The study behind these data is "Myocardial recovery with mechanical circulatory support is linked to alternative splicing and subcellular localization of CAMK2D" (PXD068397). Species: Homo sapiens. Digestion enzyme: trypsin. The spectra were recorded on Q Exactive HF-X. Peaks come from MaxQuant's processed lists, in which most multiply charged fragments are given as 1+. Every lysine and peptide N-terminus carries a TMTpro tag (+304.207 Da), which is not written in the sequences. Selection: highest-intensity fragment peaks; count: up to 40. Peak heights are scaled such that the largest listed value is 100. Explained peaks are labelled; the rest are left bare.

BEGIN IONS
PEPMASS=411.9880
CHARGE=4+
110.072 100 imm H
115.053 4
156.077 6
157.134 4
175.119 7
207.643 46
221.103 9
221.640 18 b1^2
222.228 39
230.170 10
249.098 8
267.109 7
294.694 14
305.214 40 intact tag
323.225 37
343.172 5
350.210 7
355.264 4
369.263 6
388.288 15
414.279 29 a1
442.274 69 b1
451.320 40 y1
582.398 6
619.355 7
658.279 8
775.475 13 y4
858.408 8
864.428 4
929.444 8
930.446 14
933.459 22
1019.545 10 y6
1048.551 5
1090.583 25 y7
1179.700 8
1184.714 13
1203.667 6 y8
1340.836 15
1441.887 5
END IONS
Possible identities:
* HIAEDAD(-18.01)RK: medium
Neutral mass: 1643.923 Da